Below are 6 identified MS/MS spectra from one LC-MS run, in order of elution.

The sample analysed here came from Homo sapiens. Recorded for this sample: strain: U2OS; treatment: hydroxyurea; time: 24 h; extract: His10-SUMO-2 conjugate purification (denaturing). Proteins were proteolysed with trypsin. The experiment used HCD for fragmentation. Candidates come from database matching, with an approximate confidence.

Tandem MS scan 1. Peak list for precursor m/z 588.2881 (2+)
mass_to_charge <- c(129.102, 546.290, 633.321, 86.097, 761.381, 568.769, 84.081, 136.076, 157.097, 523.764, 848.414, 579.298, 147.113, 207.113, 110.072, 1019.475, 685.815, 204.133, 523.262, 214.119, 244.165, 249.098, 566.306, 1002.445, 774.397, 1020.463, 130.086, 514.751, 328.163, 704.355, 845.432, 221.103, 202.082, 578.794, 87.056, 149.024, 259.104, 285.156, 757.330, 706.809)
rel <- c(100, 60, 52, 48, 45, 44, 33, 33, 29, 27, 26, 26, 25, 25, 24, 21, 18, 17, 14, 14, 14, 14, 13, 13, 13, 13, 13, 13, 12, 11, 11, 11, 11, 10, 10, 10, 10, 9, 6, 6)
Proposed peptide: [Carbamyl]-LGNSGASPSSAGK
Probability correct: 0.99
Elemental formula: C46H78N16O20
Theoretical neutral mass: 1174.5578 Da
Intensity explained: 61%
Order not fixed by the main ion series: P8-A11
Annotation: 147.113 = y(1), 204.133 = y(2), 546.290 = y(6), 633.321 = y(7), 704.355 = y(8), 761.381 = y(9), 848.414 = y(10), 1019.475 = y(12), 157.097 = b(1), 214.119 = b(2), 328.163 = b(3), 130.086 = y(1)-NH3, 1002.445 = y(12)-NH3, 129.102 = a(1), 202.082 = NS internal, 259.104 = GNS internal, 84.081 = K-NH3 immonium, 86.097 = L/I immonium, 87.056 = N immonium

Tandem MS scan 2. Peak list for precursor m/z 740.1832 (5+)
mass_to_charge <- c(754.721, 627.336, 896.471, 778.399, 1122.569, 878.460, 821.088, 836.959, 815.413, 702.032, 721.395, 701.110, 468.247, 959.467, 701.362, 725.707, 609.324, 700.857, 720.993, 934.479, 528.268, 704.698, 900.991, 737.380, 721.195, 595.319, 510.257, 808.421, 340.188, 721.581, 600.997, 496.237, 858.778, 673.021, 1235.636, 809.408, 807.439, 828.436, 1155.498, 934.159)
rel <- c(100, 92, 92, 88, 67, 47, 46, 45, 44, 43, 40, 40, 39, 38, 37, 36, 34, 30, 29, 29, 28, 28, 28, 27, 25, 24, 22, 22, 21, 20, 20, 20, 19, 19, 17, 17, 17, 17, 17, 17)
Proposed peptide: TPETVVPTAPELQASASTDQPVTSEPTSRTTRGRK with an M+1 precursor
Probability correct: 0.90
Elemental formula: C154H259N47O58
Theoretical neutral mass: 3694.8762 Da
Intensity explained: 63%
Order not fixed by the main ion series: T1-V5, P7-A9, P10-E11, T18-D19, P21-K35
Annotation: 836.959 = y(15)^2, 900.991 = y(16)^2, 600.997 = y(16)^3, 673.021 = y(18)^3, 702.032 = y(19)^3, 725.707 = y(20)^3, 754.721 = y(21)^3, 778.399 = y(22)^3, 821.088 = y(23)^3, 858.778 = y(24)^3, 528.268 = b(5), 627.336 = b(6), 896.471 = b(9), 1122.569 = b(11), 828.436 = y(15)-NH3^2, 510.257 = b(5)-H2O, 609.324 = b(6)-H2O, 878.460 = b(9)-H2O, 340.188 = PEL internal, 468.247 = PELQ internal

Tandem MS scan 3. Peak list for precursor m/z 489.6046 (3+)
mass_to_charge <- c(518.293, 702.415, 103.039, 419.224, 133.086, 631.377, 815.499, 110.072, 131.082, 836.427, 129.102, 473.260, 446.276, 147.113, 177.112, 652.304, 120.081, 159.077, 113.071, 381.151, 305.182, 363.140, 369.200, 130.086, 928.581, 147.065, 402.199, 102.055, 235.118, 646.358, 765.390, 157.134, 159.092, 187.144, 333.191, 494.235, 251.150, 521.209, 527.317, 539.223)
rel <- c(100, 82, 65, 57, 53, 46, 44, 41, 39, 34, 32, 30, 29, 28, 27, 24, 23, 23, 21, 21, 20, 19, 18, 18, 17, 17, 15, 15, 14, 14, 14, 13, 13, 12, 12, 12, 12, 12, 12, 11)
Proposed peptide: GTENHLLAIVNGTK
Probability correct: 0.99
Elemental formula: C63H107N19O21
Theoretical neutral mass: 1465.7889 Da
Intensity explained: 68%
Order not fixed by the main ion series: G1-T2, E3-H5, G12-T13
Annotation: 147.113 = y(1), 305.182 = y(3), 419.224 = y(4), 518.293 = y(5), 631.377 = y(6), 702.415 = y(7), 815.499 = y(8), 928.581 = y(9), 159.077 = b(2), 539.223 = b(5), 652.304 = b(6), 765.390 = b(7), 836.427 = b(8), 129.102 = y(1)-H2O, 130.086 = y(1)-NH3, 402.199 = y(4)-NH3, 646.358 = y(12)-NH3^2, 521.209 = b(5)-H2O, 131.082 = a(2), 251.150 = HL internal, 363.140 = ENH-H2O internal, 381.151 = ENH internal, 494.235 = ENHL internal, 102.055 = E immonium, 110.072 = H immonium

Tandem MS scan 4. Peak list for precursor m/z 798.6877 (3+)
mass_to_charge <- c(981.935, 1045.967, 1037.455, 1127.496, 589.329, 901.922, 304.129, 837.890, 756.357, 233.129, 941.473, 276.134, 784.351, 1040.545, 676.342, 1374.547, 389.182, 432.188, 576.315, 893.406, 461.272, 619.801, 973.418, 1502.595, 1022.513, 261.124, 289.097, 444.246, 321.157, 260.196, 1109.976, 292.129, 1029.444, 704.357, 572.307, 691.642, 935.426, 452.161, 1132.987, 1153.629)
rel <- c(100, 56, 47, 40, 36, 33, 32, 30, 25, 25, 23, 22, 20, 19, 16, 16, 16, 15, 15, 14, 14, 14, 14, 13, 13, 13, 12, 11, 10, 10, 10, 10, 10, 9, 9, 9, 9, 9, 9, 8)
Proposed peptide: [Carbamyl]-PYQC[Carbamidomethyl]QYC[Carbamidomethyl]IFRC[Carbamidomethyl]ADQSNLK
Probability correct: 0.99
Elemental formula: C101H152N30O32S3
Theoretical neutral mass: 2393.0351 Da
Intensity explained: 72%
Order not fixed by the main ion series: F9-R10, C11-A12, S15-N16, L17-K18
Annotation: 260.196 = y(2), 461.272 = y(4), 589.329 = y(5), 704.357 = y(6), 935.426 = y(8), 619.801 = y(10)^2, 676.342 = y(11)^2, 756.357 = y(12)^2, 837.890 = y(13)^2, 901.922 = y(14)^2, 981.935 = y(15)^2, 1045.967 = y(16)^2, 1127.496 = y(17)^2, 304.129 = b(2), 432.188 = b(3), 444.246 = y(4)-NH3, 572.307 = y(5)-NH3, 893.406 = y(14)-NH3^2, 973.418 = y(15)-NH3^2, 1037.455 = y(16)-NH3^2, 276.134 = a(2), 289.097 = QC[Carbamidomethyl] internal, 292.129 = YQ internal, 452.161 = YQC[Carbamidomethyl] internal

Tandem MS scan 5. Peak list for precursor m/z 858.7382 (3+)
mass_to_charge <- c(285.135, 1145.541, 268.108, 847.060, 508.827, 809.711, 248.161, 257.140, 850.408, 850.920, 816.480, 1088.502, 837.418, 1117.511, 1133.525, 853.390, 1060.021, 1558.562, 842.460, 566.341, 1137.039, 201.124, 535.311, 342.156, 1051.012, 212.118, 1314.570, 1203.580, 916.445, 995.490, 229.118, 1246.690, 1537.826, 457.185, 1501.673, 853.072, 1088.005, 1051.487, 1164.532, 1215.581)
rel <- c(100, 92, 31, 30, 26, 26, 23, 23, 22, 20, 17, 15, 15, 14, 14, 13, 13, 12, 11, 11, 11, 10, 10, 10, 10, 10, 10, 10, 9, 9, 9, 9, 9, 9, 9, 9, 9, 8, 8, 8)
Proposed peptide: FHGDQEC[Carbamidomethyl]YYQDDLRVLSSLTK
Probability correct: 0.99
Elemental formula: C112H168N30O38S
Theoretical neutral mass: 2573.1857 Da
Intensity explained: 57%
Order not fixed by the main ion series: E6-Y8, Y9-Q10, L13-L16, S17-L19, T20-K21
Annotation: 248.161 = y(2), 535.311 = y(5), 508.827 = y(9)^2, 566.341 = y(10)^2, 1246.690 = y(11), 1537.826 = y(13), 995.490 = y(16)^2, 1145.541 = y(19)^2, 809.711 = y(20)^3, 285.135 = b(2), 342.156 = b(3), 457.185 = b(4), 1558.562 = b(12), 1051.012 = y(17)-NH3^2, 257.140 = a(2), 853.072 = precursor-NH3^3, 201.124 = LS internal, 229.118 = DL internal

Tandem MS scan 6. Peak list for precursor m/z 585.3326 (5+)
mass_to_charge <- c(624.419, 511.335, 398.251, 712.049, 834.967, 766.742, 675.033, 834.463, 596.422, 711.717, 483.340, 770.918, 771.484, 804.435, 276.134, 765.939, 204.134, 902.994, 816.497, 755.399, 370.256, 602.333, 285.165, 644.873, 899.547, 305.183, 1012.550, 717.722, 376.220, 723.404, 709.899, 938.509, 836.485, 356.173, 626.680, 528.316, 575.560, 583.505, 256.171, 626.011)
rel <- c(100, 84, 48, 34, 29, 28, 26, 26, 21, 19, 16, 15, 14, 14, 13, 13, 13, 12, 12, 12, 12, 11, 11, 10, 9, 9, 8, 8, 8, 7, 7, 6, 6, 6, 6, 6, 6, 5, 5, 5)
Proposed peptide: RQLLLFQFAHHLELWRLGSTVATGK with an M+1 precursor
Probability correct: 0.90
Elemental formula: C136H213N39O33
Theoretical neutral mass: 2920.6188 Da
Intensity explained: 80%
Order not fixed by the main ion series: R1-Q2, L12-E13, L14-V21, G24-K25
Annotation: 204.134 = y(2), 305.183 = y(3), 376.220 = y(4), 644.873 = y(12)^2, 765.939 = y(14)^2, 834.463 = y(15)^2, 902.994 = y(16)^2, 602.333 = y(16)^3, 938.509 = y(17)^2, 626.011 = y(17)^3, 675.033 = y(18)^3, 717.722 = y(19)^3, 766.742 = y(20)^3, 804.435 = y(21)^3, 285.165 = b(2), 398.251 = b(3), 511.335 = b(4), 256.171 = b(4)^2, 624.419 = b(5), 771.484 = b(6), 899.547 = b(7), 370.256 = a(3), 483.340 = a(4), 596.422 = a(5), 276.134 = FQ internal, 356.173 = FAH internal, 834.967 = y(15)^2 isotope